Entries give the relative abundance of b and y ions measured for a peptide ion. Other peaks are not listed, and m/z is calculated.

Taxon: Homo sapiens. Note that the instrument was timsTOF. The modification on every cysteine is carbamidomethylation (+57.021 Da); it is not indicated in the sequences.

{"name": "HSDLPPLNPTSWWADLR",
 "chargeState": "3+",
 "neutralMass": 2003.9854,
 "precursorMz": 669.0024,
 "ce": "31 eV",
 "ions": [[275.635,0.65,"b5++"],[288.203,0.49,"y2"],[324.161,0.76,"b6++"],[340.125,0.28,"b3"],[380.703,0.76,"b7++"],[403.230,0.15,"y3"],[437.725,0.20,"b8++"],[453.209,0.58,"b4"],[474.267,0.81,"y4"],[486.251,0.50,"b9++"],[536.775,0.64,"b10++"],[550.262,0.40,"b5"],[566.283,0.93,"y9++"],[623.304,0.68,"y10++"],[647.315,0.70,"b6"],[660.346,0.44,"y5"],[728.373,0.83,"y12++"],[760.399,0.59,"b7"],[766.370,0.48,"b13++"],[776.899,0.64,"y13++"],[846.426,0.52,"y6"],[874.442,1.00,"b8"],[933.458,0.44,"y7"],[934.471,0.50,"y16++"],[1034.505,0.37,"y8"],[1072.542,0.50,"b10"],[1131.558,0.27,"y9"]]}

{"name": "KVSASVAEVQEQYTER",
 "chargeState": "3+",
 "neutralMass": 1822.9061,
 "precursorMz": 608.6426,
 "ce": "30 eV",
 "ions": [[228.171,0.45,"b2"],[304.162,0.41,"y2"],[386.714,0.45,"b8++"],[405.209,0.37,"y3"],[413.190,0.80,"y6++"],[477.220,0.66,"y7++"],[526.754,0.76,"y8++"],[564.798,0.63,"b11++"],[568.273,0.89,"y4"],[572.340,0.44,"b6"],[643.377,0.41,"b7"],[696.331,0.57,"y5"],[710.359,0.25,"b13++"],[772.420,0.53,"b8"],[825.374,0.73,"y6"],[825.404,0.62,"b15++"],[848.413,0.38,"y15++"],[871.488,0.78,"b9"],[953.432,1.00,"y7"],[999.547,0.38,"b10"],[1052.501,0.20,"y8"],[1181.543,0.31,"y9"]]}

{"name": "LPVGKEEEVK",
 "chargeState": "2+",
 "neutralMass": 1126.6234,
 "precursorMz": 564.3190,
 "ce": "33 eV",
 "ions": [[246.181,0.50,"y2"],[310.213,0.46,"b3"],[504.266,0.27,"y4"],[624.372,0.29,"b6"],[633.309,0.40,"y5"],[753.414,0.67,"b7"],[761.404,0.34,"y6"],[818.425,0.67,"y7"],[882.457,0.46,"b8"],[917.494,0.86,"y8"],[981.525,0.34,"b9"],[1014.547,1.00,"y9"]]}

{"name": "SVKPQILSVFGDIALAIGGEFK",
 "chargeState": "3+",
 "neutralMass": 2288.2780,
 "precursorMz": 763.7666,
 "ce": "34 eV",
 "ions": [[383.745,0.41,"b7++"],[417.740,0.68,"y8++"],[423.224,0.46,"y3"],[453.258,0.49,"y9++"],[476.795,0.73,"b9++"],[480.245,0.32,"y4"],[509.800,0.26,"y10++"],[537.267,0.49,"y5"],[540.314,0.37,"b5"],[578.840,0.33,"b11++"],[636.353,0.53,"b12++"],[650.351,0.88,"y6"],[653.398,0.35,"b6"],[692.895,0.74,"b13++"],[721.388,1.00,"y7"],[766.482,0.24,"b7"],[784.956,0.47,"b15++"],[820.475,0.73,"b16++"],[834.472,0.42,"y8"],[853.514,0.45,"b8"],[905.509,0.41,"y9"],[905.527,0.38,"b18++"],[952.583,0.52,"b9"],[1018.593,0.31,"y10"],[1101.630,0.25,"y21++"],[1190.642,0.19,"y12"],[1271.699,0.25,"b12"],[1337.710,0.28,"y13"],[1384.783,0.22,"b13"]]}

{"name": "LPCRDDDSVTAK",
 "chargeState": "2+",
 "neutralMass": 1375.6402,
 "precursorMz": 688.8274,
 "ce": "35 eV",
 "ions": [[218.150,0.57,"y2"],[319.198,1.00,"y3"],[418.266,0.55,"y4"],[505.298,0.33,"y5"],[527.276,0.30,"b4"],[620.325,0.34,"y6"],[642.303,0.23,"b5"],[735.352,0.33,"y7"],[757.330,0.64,"b6"],[850.379,0.43,"y8"],[872.357,0.18,"b7"],[959.389,0.45,"b8"],[1058.457,0.48,"b9"],[1159.505,0.23,"b10"],[1230.542,0.50,"b11"],[1263.563,0.22,"y11"]]}

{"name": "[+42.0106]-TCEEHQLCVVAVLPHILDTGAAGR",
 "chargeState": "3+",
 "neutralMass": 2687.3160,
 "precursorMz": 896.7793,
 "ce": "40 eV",
 "ions": [[304.096,0.23,"b2"],[431.236,0.71,"y5"],[433.139,0.49,"b3"],[505.773,0.91,"y10++"],[532.284,0.48,"y6"],[550.710,0.49,"b8++"],[554.299,0.56,"y11++"],[562.181,0.43,"b4"],[600.245,1.00,"b9++"],[610.841,0.55,"y12++"],[647.311,0.48,"y7"],[649.779,0.50,"b10++"],[660.375,0.57,"y13++"],[685.297,0.75,"b11++"],[695.894,0.53,"y14++"],[699.240,0.34,"b5"],[734.832,0.58,"b12++"],[745.428,0.63,"y15++"],[760.395,0.31,"y8"],[791.374,0.27,"b13++"],[827.299,0.35,"b6"],[873.479,0.29,"y9"],[874.977,0.16,"y17++"],[908.429,0.32,"b15++"],[940.383,0.35,"b7"],[964.971,0.18,"b16++"],[995.549,0.43,"y19++"],[1010.538,0.26,"y10"],[1064.078,0.38,"y20++"],[1079.027,0.45,"b18++"],[1100.414,0.24,"b8"],[1107.591,0.78,"y11"],[1193.580,0.58,"b21++"],[1199.482,0.29,"b9"],[1220.675,0.20,"y12"],[1229.099,0.16,"b22++"],[1298.550,0.56,"b10"],[1319.743,0.32,"y13"],[1369.588,0.59,"b11"],[1468.656,0.26,"b12"],[1581.740,0.19,"b13"]]}

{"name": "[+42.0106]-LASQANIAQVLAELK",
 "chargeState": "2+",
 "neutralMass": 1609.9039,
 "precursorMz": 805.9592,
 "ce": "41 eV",
 "ions": [[227.139,0.67,"b2"],[260.197,0.45,"y2"],[389.239,1.00,"y3"],[442.230,0.38,"b4"],[460.277,0.49,"y4"],[513.267,0.72,"b5"],[573.361,0.29,"y5"],[627.310,0.38,"b6"],[672.429,0.65,"y6"],[740.394,0.56,"b7"],[800.488,0.30,"y7"],[811.431,0.42,"b8"],[871.525,0.60,"y8"],[984.609,0.31,"y9"],[1038.558,0.36,"b10"],[1098.652,0.45,"y10"],[1151.642,0.33,"b11"],[1169.689,0.49,"y11"],[1222.679,0.39,"b12"],[1384.779,0.32,"y13"]]}

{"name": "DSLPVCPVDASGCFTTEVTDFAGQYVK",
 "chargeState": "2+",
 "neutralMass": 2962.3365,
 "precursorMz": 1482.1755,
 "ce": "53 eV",
 "ions": [[409.245,0.86,"y3"],[413.203,0.88,"b4"],[594.325,0.72,"y5"],[665.362,0.93,"y6"],[769.355,0.31,"b7"],[812.430,0.67,"y7"],[868.423,0.46,"b8"],[927.457,0.45,"y8"],[983.450,0.33,"b9"],[1054.487,1.00,"b10"],[1141.519,0.43,"b11"],[1198.541,0.23,"b12"],[1256.616,0.42,"y11"]]}

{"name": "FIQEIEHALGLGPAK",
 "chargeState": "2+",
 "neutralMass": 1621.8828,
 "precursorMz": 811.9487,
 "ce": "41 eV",
 "ions": [[261.160,0.85,"b2"],[315.203,0.55,"y3"],[372.224,0.53,"y4"],[389.218,0.47,"b3"],[518.261,0.90,"b4"],[542.330,1.00,"y6"],[631.345,0.99,"b5"],[655.414,0.52,"y7"],[726.451,0.33,"y8"],[760.388,0.67,"b6"],[863.510,0.35,"y9"],[897.446,0.53,"b7"],[968.484,0.43,"b8"],[992.552,0.45,"y10"],[1081.568,0.50,"b9"],[1105.636,0.38,"y11"],[1138.589,0.40,"b10"],[1234.679,0.34,"y12"],[1251.673,0.81,"b11"],[1308.695,0.32,"b12"],[1362.738,0.56,"y13"],[1476.785,0.55,"b14"]]}

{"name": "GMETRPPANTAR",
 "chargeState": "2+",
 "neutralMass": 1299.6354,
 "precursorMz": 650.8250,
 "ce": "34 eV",
 "ions": [[246.156,0.64,"y2"],[532.284,0.37,"y5"],[575.261,0.30,"b5"],[629.337,0.21,"y6"],[726.389,1.00,"y7"],[840.403,0.25,"b8"],[954.446,0.24,"b9"],[1126.531,0.15,"b11"]]}

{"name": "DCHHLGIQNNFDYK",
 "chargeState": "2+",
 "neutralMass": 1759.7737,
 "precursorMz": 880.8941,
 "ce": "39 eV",
 "ions": [[310.176,0.52,"y2"],[413.124,0.80,"b3"],[425.203,0.57,"y3"],[550.183,0.40,"b4"],[663.267,1.00,"b5"],[720.288,0.28,"b6"],[800.357,0.21,"y6"],[833.372,0.42,"b7"],[928.416,0.12,"y7"],[961.431,0.54,"b8"],[1041.500,0.21,"y8"],[1098.521,0.34,"y9"],[1189.517,0.21,"b10"],[1211.605,0.18,"y10"],[1336.585,0.30,"b11"],[1348.664,0.26,"y11"],[1451.612,0.19,"b12"]]}

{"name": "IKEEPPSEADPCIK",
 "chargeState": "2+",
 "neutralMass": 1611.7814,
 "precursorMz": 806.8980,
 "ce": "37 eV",
 "ions": [[371.229,0.58,"b3"],[420.228,0.65,"y3"],[500.271,0.58,"b4"],[517.280,0.75,"y4"],[632.307,0.48,"y5"],[694.377,0.70,"b6"],[703.344,0.81,"y6"],[910.452,0.32,"b8"],[1016.472,0.41,"y9"],[1096.516,1.00,"b10"],[1113.525,0.73,"y10"],[1242.567,0.78,"y11"],[1371.610,0.50,"y12"]]}